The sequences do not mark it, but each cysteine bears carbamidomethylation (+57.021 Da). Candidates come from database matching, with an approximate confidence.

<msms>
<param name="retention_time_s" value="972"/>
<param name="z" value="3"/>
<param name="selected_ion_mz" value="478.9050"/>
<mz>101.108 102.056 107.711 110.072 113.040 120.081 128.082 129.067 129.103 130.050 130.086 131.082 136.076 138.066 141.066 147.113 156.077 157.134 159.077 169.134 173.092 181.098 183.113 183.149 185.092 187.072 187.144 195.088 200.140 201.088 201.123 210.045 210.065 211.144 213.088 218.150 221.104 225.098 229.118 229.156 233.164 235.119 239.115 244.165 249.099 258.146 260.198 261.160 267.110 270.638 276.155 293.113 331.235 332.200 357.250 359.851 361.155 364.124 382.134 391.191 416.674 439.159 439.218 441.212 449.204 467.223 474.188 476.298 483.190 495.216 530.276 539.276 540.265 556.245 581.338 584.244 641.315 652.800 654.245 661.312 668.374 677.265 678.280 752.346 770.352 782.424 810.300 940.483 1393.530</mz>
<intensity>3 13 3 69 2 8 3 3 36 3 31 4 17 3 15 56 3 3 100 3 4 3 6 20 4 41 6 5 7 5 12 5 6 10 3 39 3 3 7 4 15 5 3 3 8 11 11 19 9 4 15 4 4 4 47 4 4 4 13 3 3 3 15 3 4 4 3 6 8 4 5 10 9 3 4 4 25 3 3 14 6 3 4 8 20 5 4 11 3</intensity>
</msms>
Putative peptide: IDEHGTNSSHPLK - high, 99%
PTMs: none; Molecular formula: C60H95N19O22; Explained intensity: 40%; Cleavages seen: 10 of 12; Source protein: Putative aminopeptidase W07G4.4 (lap-2, Q27245); Precursor neutral mass: 1433.693 Da
Fragment ions: 101.108 = K immonium, 102.056 = E immonium, 110.072 = H immonium, 129.103 = y1-H2O, 130.086 = y1-NH3, 147.113 = y1, 201.123 = a2, 229.118 = b2, 260.198 = y2, 357.250 = y3, 359.851 = y10 3+, 364.124 = internal-DEH-H2O, 382.134 = internal-DEH, 439.159 = internal-DEHG, 441.212 = y12 3+, 467.223 = a4, 476.298 = y4-H2O, 495.216 = b4, 530.276 = y10-H2O 2+, 539.276 = y10 2+, 581.338 = y5, 652.800 = y12-NH3 2+, 661.312 = y12 2+, 668.374 = y6, 782.424 = y7, 940.483 = y9
Looks chimeric with: DAETTYEK, 2+, precursor 478.71. Ions: 187.072 = b2, 276.155 = y2, 439.218 = y3, 540.265 = y4, 641.315 = y5, 770.352 = y6

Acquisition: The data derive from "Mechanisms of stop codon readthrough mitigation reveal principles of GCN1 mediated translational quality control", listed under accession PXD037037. Species listed for the study: Caenorhabditis elegans and Homo sapiens. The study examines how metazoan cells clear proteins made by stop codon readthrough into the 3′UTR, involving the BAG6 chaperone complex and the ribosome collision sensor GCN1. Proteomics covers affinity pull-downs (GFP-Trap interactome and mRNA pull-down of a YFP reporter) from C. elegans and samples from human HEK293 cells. Protein cleavage by trypsin. Spectra were acquired by HCD fragmentation; the instrument was Q Exactive HF.